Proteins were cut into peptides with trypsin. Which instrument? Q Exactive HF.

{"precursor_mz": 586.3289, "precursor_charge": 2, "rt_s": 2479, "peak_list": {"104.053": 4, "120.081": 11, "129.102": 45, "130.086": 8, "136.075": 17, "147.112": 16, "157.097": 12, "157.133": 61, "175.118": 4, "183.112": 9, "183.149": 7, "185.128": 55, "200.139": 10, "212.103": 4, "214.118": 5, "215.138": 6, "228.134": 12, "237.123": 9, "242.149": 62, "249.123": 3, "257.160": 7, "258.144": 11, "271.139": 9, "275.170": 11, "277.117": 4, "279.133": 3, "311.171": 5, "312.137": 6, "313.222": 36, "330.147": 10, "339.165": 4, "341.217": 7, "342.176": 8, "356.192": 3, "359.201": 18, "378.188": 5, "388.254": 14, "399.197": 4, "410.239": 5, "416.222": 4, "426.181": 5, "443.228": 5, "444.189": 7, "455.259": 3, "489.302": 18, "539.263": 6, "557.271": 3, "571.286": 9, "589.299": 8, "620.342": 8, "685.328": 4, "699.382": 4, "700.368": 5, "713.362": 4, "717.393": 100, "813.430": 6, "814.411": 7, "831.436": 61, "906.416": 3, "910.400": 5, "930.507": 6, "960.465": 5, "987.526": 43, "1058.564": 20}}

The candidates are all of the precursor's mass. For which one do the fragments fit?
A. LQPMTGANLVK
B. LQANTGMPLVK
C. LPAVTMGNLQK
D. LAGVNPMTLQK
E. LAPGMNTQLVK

D, which is LAGVNPMTLQK. Matches (b and y ions) = 5 for A, 4 for B, 4 for C, 16 for D and 5 for E.

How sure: 99%
Ions assigned: 717.393: y6; 242.149: b3; 157.133: a2; 831.436: y7; 185.128: b2; 129.102: y1-H2O; 987.526: y9; 313.222: a4; 1058.564: y10; 359.201: y6++; 489.302: y4; 147.112: y1; 388.254: y3; 228.134: internal AGV; 157.097: internal GV; 275.170: y2; 258.144: y2-NH3; 330.147: internal PMT; 271.139: internal GVN; 571.286: internal PMTLQ; 342.176: internal AGVN; 620.342: y5; 130.086: y1-NH3; 257.160: y2-H2O; 341.217: b4; 814.411: y7-NH3; 444.189: internal NPMT; 813.430: y7-H2O; 312.137: internal PMT-H2O; 930.507: y8; 215.138: internal TL; 214.118: internal VN; 311.171: internal VNP; 700.368: y6-NH3; 443.228: internal PMTL; 212.103: internal NP; 416.222: y7++; 699.382: y6-H2O; 104.053: immonium M; 455.259: b5